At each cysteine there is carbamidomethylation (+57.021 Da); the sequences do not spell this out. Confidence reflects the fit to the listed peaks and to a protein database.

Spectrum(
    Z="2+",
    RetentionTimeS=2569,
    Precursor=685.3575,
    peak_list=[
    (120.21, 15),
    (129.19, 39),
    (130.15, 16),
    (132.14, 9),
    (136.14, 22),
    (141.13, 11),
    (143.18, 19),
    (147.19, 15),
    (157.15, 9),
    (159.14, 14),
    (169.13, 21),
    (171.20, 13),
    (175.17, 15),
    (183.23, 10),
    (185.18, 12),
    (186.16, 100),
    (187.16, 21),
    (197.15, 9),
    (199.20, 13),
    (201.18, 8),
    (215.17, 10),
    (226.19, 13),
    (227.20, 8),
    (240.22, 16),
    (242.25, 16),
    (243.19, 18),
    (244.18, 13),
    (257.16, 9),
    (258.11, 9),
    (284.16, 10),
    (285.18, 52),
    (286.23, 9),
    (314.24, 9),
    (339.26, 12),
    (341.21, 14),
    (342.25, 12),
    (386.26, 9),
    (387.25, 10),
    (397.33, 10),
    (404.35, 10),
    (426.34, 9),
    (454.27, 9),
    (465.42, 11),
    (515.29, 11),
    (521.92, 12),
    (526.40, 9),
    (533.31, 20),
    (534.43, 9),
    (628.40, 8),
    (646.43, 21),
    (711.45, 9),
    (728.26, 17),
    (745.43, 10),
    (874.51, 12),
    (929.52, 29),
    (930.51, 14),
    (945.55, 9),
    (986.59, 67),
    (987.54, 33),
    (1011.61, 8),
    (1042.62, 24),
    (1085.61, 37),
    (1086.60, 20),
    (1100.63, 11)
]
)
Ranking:
1. ANVVGPWIEQEK (99%)
Molecular formula: C62H96N16O19 | Precursor mass error: -2.4 ppm | From protein: Uncharacterized protein (A0A913WUE9) | Protein positions: 628-639 | Organism: Exaiptasia diaphana | Neutral mass: 1368.700 Da
Peak labels:
129.19  y1-H2O
147.19  y1
159.14  immonium W
169.13  b2-NH3
186.16  b2
257.16  a3
285.18  b3
386.26  y3-H2O
387.25  y3-NH3
404.35  y3
465.42  y7 2+
515.29  y4-H2O
533.31  y4
534.43  y4 isotope
628.40  y5-H2O
646.43  y5
929.52  y7
930.51  y7 isotope
986.59  y8
987.54  y8 isotope
1085.61  y9
1086.60  y9 isotope

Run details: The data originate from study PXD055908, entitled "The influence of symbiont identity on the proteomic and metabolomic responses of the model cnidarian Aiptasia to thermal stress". Species sampled: Exaiptasia diaphana. Experimental condition: material: host tissue fraction (symbionts removed). The proteins underwent trypsin digestion. Instrument = Orbitrap Fusion Lumos; fragmentation = HCD. Fragment masses are of low resolution, good to about 0.5 m/z.